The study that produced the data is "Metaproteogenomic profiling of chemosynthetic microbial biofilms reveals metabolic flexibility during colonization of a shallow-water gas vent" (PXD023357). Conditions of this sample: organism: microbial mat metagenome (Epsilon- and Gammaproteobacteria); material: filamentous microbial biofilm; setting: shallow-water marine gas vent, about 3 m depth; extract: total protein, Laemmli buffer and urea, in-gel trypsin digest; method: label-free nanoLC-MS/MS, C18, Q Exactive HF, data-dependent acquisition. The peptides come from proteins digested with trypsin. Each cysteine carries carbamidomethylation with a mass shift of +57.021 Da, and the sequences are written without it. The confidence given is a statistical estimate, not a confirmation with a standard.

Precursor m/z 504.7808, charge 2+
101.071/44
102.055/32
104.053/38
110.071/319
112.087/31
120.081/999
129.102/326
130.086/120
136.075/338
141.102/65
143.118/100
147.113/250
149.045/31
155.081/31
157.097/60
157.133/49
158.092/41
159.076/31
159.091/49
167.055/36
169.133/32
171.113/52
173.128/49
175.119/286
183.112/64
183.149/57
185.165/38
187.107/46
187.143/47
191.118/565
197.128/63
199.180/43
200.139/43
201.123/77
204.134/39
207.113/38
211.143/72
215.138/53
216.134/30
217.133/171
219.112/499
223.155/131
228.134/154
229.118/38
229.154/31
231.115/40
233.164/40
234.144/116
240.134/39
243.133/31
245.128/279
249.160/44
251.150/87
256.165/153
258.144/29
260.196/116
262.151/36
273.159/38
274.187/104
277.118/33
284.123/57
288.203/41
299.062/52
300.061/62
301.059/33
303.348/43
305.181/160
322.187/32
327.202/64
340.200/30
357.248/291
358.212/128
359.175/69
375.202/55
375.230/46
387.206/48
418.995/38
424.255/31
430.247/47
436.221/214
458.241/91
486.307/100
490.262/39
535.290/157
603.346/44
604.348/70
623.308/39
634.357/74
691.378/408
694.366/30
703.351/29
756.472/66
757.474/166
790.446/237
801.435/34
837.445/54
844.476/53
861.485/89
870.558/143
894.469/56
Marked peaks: 147.113 y1 +K, 234.144 y2 +S, 305.181 y3 +A, 436.221 y4 +M, 535.290 y5 +V, 634.357 y6 +V, 691.378 y7 +G, 790.446 y8 +V, 861.485 y9 +A, 219.112 b2 +FA, 375.202 b4 +VG, 129.102 y1-H2O, 130.086 y1-NH3, 216.134 y2-H2O, 191.118 a2, 228.134 internal AVG, 256.165 internal VGV, 327.202 internal AVGV, 387.206 internal GVVM, 104.053 Imm-M, 120.081 Imm-F
Sequence: FAVGVVMASK (confidence 0.99)
Modified residues: none; Share of listed intensity explained: 46%; Bond coverage: 9 of 9; Neutral mass: 1007.547 Da